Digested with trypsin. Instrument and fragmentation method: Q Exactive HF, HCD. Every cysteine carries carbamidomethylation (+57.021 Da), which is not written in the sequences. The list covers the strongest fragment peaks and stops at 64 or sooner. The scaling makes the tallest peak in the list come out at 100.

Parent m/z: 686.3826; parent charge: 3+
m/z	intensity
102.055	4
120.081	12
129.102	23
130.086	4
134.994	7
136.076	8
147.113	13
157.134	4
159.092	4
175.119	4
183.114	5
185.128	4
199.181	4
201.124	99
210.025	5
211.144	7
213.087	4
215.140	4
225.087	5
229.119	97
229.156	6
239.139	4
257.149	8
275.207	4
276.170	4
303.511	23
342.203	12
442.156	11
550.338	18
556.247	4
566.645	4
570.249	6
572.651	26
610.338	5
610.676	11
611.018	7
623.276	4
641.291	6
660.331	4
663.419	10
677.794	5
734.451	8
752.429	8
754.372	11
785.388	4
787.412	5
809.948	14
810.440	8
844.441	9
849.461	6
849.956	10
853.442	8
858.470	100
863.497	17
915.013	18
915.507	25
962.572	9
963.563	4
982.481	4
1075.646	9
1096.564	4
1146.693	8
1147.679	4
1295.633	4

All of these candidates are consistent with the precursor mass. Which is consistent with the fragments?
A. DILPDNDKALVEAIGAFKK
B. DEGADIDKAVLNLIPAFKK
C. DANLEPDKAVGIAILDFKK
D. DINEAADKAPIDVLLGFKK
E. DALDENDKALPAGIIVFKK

DILPDNDKALVEAIGAFKK (A). Looking at matched b and y ions, we get 16 for A, 2 for B, 2 for C, 4 for D and 2 for E.

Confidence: 0.99
Fragment assignments: 102.06 (immonium E); 120.08 (immonium F); 129.10 (y(1)-H2O); 130.09 (y(1)-NH3); 147.11 (y(1)); 157.13 (internal-AL-CO); 185.13 (internal-AL); 201.12 (a(2)); 211.14 (internal-LP); 213.09 (internal-PD); 229.12 (b(2)); 275.21 (y(2)); 276.17 (internal-FK); 342.20 (b(3)); 442.16 (internal-PDND); 550.34 (y(5)); 570.25 (internal-PDNDK); 572.65 (y(16)+++); 641.29 (internal-PDNDKA); 663.42 (y(6)); 734.45 (y(7)); 752.43 (y(14)++); 809.95 (y(15)++); 849.46 (y(16)-H2O++); 849.96 (y(16)-NH3++); 858.47 (y(16)++); 863.50 (y(8)); 915.01 (y(17)++); 915.51 (y(17)++ M+1); 962.57 (y(9)); 982.48 (b(9)); 1075.65 (y(10)); 1146.69 (y(11))